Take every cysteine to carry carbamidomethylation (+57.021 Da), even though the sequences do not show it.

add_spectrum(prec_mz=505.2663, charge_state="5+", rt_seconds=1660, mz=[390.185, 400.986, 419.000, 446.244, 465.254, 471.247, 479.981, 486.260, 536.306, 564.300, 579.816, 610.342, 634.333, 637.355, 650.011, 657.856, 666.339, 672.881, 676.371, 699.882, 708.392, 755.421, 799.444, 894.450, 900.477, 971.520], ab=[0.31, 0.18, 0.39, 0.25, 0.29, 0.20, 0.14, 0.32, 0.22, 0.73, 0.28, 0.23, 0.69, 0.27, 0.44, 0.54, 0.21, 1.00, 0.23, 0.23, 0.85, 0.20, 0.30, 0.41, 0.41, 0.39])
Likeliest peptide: GKPYEGSITKM[Oxidation]PFVATKYYKPT (probable)
Modifications: oxidation on M11
Calculated mass: 2521.2927 Da
Bonds covered: 7 of 21
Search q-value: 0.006
Neutral mass: 2521.295 Da
Marked peaks: 446.244 [b4]; 486.260 [y8^2+]; 564.300 [y14^3+]; 650.011 [y17^3+]; 657.856 [y11^2+]; 799.444 [y6]; 900.477 [y7]; 971.520 [y8]

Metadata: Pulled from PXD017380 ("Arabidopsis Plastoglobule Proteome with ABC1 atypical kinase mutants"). Source species: Arabidopsis thaliana. Experimental condition: strain: Col-0; time: 2.5 weeks growth; medium: soil, 16 hour photoperiod. The protein sample was treated with trypsin for digestion. MS/MS acquired on Q Exactive.